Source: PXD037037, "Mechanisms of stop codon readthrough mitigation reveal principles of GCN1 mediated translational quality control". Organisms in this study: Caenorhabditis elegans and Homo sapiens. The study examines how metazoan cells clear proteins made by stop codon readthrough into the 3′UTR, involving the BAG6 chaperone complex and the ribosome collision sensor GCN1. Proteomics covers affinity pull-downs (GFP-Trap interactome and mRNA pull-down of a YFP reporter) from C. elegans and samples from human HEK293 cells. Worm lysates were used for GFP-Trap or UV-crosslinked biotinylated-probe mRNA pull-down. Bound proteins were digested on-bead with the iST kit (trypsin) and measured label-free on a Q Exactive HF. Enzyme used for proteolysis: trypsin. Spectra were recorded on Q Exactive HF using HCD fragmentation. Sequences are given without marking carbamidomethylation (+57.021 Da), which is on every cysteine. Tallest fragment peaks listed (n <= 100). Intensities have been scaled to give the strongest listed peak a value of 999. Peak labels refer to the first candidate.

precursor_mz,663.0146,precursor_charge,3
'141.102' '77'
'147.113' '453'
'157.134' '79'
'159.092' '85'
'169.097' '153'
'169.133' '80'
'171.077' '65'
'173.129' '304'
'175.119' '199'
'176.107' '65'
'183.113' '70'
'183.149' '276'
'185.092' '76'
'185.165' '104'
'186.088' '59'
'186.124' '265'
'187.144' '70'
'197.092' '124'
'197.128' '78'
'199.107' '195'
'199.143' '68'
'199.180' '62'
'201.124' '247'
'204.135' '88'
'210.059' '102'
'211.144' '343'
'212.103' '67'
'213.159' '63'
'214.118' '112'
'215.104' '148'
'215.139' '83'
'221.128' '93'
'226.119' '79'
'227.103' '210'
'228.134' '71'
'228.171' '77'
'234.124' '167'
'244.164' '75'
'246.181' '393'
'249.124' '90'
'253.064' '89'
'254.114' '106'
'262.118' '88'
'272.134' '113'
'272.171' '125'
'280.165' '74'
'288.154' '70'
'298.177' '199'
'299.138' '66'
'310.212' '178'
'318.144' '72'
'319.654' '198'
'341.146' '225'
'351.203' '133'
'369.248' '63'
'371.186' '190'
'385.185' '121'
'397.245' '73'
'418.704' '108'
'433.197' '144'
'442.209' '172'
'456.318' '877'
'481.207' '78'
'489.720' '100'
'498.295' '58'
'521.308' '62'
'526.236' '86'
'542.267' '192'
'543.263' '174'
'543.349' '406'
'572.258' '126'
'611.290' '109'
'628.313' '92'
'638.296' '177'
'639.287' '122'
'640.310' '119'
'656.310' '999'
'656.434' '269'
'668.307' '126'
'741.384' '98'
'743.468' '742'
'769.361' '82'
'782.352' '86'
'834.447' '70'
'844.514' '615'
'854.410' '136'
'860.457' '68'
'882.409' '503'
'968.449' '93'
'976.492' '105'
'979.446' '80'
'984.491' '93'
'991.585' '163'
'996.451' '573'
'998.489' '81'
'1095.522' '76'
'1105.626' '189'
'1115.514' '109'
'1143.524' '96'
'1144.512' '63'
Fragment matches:
y1	147.113
y2	246.181
y4	456.318
y5	543.349
y6	656.434
y7	743.468
y8	844.514
y9	991.585
y10	1105.626
b2	215.104
b5	542.267
b6	656.310
b8	882.409
b9	996.451
b10	1143.524
b10(2+)	572.258
y2-H2O	228.171
b2-H2O	197.092
b3-H2O	254.114
b6-H2O	638.296
b6-NH3	639.287
b6-H2O(2+)	319.654
b8-NH3(2+)	433.197
b9-H2O(2+)	489.720
a6	628.313
a8	854.410
a9	968.449
int SL-CO	173.129
int SL-H2O	183.113
int PI-CO	183.149
int SP	185.092
int IV-CO	185.165
int PE-CO	199.107
int SL	201.124
int PI	211.144
int NP	212.103
int IV	213.159
int FT-CO	221.128
int PE	227.103
int NF-CO	234.124
int FT	249.124
int NF	262.118
int LSP-H2O	280.165
int SLS	288.154
int LSP	298.177
int PIV	310.212
int NPE	341.146
int SPIV	397.245
Leading candidate: [+42.0106]-ATGNRNPENFTSLSPIVK
ID confidence: 99%
Competing matches: none close
Calculated monoisotopic mass: 1986.0171 Da; Mass error: +2.5 ppm; Share of listed intensity explained: 69%; Bond coverage: 12 of 17; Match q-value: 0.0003; Protein: NADH dehydrogenase [ubiquinone] iron-sulfur protein 5 (nduf-5, Q9N3D9); Protein positions: 2-19; Species: Caenorhabditis elegans; Precursor neutral mass: 1986.022 Da; Stretches of unproven order: A1-T2, G3-R5, P7-E8, P15-I16